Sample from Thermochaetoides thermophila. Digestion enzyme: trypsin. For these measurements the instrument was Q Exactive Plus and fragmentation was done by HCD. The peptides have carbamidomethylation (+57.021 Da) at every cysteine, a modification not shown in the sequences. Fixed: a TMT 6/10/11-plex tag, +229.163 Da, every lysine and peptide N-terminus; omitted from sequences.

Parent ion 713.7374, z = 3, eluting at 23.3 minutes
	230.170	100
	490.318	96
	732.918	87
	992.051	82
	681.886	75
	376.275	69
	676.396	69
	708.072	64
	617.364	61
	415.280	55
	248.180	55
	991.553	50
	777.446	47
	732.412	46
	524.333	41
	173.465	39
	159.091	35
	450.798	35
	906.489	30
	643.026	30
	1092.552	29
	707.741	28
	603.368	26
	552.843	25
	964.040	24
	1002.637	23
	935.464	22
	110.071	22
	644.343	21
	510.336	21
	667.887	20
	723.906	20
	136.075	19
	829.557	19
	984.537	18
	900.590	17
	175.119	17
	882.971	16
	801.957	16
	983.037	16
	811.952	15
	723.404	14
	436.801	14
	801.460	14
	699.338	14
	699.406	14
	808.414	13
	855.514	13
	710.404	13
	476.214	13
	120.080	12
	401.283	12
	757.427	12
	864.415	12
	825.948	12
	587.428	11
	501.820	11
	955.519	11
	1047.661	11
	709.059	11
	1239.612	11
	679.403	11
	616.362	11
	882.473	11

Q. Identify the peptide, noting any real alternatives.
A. KIEAFGEETWNK
Assignment confidence: 99%
Other contenders: none

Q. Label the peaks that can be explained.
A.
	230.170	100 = tag ion
	490.318	96 = y2
	732.918	87 = unassigned
	992.051	82 = unassigned
	681.886	75 = b8++
	376.275	69 = y1
	676.396	69 = y3
	708.072	64 = p-H2O+++ 13C
	617.364	61 = b7++
	415.280	55 = b3++
	248.180	55 = unassigned
	991.553	50 = unassigned
	777.446	47 = y4
	732.412	46 = b9++
	524.333	41 = b5++
	173.465	39 = unassigned
	159.091	35 = imm W
	450.798	35 = b4++
	906.489	30 = y5
	643.026	30 = unassigned
	1092.552	29 = y7
	707.741	28 = p-H2O+++
	603.368	26 = unassigned
	552.843	25 = b6++
	964.040	24 = unassigned
	1002.637	23 = unassigned
	935.464	22 = unassigned
	110.071	22 = unassigned
	644.343	21 = unassigned
	510.336	21 = unassigned
	667.887	20 = unassigned
	723.906	20 = b9-H2O++ 13C
	136.075	19 = unassigned
	829.557	19 = b3
	984.537	18 = unassigned
	900.590	17 = b4
	175.119	17 = unassigned
	882.971	16 = b11++ 13C
	801.957	16 = unassigned
	983.037	16 = unassigned
	811.952	15 = unassigned
	723.404	14 = b9-H2O++
	436.801	14 = unassigned
	801.460	14 = unassigned
	699.338	14 = unassigned
	699.406	14 = unassigned
	808.414	13 = unassigned
	855.514	13 = unassigned
	710.404	13 = unassigned
	476.214	13 = unassigned
	120.080	12 = imm F
	401.283	12 = unassigned
	757.427	12 = unassigned
	864.415	12 = unassigned
	825.948	12 = unassigned
	587.428	11 = b1
	501.820	11 = unassigned
	955.519	11 = unassigned
	1047.661	11 = b5
	709.059	11 = unassigned
	1239.612	11 = y8
	679.403	11 = unassigned
	616.362	11 = unassigned
	882.473	11 = b11++